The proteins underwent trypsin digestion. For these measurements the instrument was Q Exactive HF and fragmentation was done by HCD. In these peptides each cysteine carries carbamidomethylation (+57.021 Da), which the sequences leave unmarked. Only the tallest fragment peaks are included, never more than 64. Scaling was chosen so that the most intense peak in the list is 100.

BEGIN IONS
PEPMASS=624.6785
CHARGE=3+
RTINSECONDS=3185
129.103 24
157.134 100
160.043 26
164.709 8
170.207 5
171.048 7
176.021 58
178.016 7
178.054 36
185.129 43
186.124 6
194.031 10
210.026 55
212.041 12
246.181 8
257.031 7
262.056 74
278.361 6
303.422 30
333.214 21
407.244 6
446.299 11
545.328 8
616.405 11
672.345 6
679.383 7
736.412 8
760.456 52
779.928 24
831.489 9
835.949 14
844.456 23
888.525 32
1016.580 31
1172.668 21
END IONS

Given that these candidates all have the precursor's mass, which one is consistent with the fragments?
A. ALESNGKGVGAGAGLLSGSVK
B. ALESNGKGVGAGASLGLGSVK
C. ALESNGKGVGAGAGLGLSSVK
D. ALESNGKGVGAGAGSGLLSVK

The answer is D, ALESNGKGVGAGAGSGLLSVK. Matched b and y ions stand at 12 for A, 12 for B, 12 for C and 14 for D.

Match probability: 99%
Fragment ions: y2 +VK 246.18; y3 +S 333.21; y4 +L 446.30; y6 +GL 616.41; y8 +GS 760.46; y9 +A 831.49; y10 +G 888.53; y12 +GA 1016.58; y14 +GV 1172.67; y16^2 +GK 679.38; y17^2 +N 736.41; y18^2 +S 779.93; y19^2 +E 844.46; b2 +AL 185.13; y1-18 129.10; y9-18^2 407.24; y19-17^2 835.95; a2 157.13; GK internal 186.12